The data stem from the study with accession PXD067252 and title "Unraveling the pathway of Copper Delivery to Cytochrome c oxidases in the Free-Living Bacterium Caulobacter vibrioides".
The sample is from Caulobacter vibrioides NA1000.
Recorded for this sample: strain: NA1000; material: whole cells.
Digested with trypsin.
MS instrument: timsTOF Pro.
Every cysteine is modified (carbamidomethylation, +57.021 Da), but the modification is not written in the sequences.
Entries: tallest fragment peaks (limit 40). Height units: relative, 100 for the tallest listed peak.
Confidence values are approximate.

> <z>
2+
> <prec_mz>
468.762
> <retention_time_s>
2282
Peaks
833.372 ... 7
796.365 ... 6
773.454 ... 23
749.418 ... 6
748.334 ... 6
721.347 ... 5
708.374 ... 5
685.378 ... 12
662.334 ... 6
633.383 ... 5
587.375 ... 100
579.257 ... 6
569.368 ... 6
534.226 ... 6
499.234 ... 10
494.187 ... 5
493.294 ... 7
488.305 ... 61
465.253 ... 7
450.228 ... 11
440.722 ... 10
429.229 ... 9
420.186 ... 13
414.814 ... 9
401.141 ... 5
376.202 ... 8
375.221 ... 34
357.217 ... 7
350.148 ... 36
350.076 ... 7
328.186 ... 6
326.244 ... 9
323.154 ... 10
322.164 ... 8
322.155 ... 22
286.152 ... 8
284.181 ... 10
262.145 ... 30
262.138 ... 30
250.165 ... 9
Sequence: YWVILDK
Match confidence: 99%
Other contenders: -
Mods: none; Bond coverage: 5 of 6; Protein: histidine kinase (CCNA_02853, A0A0H3CAV5); Protein's organism: Caulobacter vibrioides
Assigned peaks: {"262.138": "y2", "286.152": "int. WV", "322.155": "a2", "326.244": "int. VIL", "350.148": "b2", "375.221": "y3", "488.305": "y4", "569.368": "y5-H2O", "587.375": "y5", "773.454": "y6"}